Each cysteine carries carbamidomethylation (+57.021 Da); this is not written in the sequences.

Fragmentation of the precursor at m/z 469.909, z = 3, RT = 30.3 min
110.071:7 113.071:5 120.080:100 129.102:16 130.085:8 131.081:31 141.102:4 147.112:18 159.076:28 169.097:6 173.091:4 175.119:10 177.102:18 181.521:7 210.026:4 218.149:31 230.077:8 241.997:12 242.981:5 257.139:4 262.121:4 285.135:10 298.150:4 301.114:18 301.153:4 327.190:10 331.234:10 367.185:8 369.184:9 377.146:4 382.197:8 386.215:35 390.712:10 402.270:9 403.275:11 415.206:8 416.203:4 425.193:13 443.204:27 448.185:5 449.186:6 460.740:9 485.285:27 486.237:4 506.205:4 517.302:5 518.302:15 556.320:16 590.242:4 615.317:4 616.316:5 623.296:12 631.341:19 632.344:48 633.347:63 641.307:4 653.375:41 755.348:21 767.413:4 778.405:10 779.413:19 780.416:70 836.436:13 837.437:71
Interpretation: HFGTPTNPAVPNR
Confidence: 99%
Elemental formula: C62H94N20O18 | Backbone bonds with an ion: 8 of 12 | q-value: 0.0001 | Residues the ladder does not order: H1-F2, G3-T4, P5-T6, P11-N12
Peak annotations:
110.071  Imm-H
120.080  Imm-F
175.119  y1
257.139  a2
285.135  b2
327.190  y6++
369.184  y3-NH3
386.215  y3
415.206  a4
425.193  b4-H2O
443.204  b4
485.285  y4
556.320  y5
623.296  b6-H2O
641.307  b6
653.375  y6
755.348  b7
767.413  y7
Looks chimeric with: TGFNDAIAK (2+, m/z 468.74): y1 147.112, b2 159.076, y2 218.149, y3 331.234, y4 402.270, y5 517.302, y6 631.341, y7 778.405

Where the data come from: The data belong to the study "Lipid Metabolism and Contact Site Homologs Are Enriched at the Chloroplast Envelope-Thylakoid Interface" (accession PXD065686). The sample was prepared from Lathyrus oleraceus. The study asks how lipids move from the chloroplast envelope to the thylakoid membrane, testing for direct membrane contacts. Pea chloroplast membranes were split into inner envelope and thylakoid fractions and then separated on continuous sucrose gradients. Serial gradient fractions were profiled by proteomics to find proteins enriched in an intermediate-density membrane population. The sample was digested using trypsin. MS instrument: Orbitrap Eclipse.